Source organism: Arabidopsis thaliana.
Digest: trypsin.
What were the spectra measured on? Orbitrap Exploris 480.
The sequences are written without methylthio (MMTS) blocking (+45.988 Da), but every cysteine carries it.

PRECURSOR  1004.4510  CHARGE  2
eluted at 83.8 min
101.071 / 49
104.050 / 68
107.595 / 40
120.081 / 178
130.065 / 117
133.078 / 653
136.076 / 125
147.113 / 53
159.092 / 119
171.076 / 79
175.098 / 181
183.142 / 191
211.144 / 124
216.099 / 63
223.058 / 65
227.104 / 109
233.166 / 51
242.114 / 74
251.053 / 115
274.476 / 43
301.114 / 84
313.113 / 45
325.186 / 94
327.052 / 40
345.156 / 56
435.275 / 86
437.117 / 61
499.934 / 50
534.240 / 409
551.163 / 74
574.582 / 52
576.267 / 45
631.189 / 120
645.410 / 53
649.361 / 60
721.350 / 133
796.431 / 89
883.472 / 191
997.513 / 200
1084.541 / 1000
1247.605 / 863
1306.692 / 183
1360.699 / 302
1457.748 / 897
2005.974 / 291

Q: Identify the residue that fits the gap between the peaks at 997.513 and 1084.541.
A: The gap equals 87.028 and corresponds to serine (S), which has a residue mass of 87.032.

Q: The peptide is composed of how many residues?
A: The peptide is 17 residues long.

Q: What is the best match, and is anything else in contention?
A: TCADNPLYSNSFDVFIR (prob. 99%)

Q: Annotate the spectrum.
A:
y3 435.275
y5 649.361
y6 796.431
y7 883.472
y8 997.513
y9 1084.541
y10 1247.605
y11 1360.699
y12 1457.748
b2 251.053
b4 437.117
b5 551.163
b6-17 631.189
a2 223.058
int PL 211.144
int ADN 301.114
int NPL 325.186
imm(F) 120.081
imm(Y) 136.076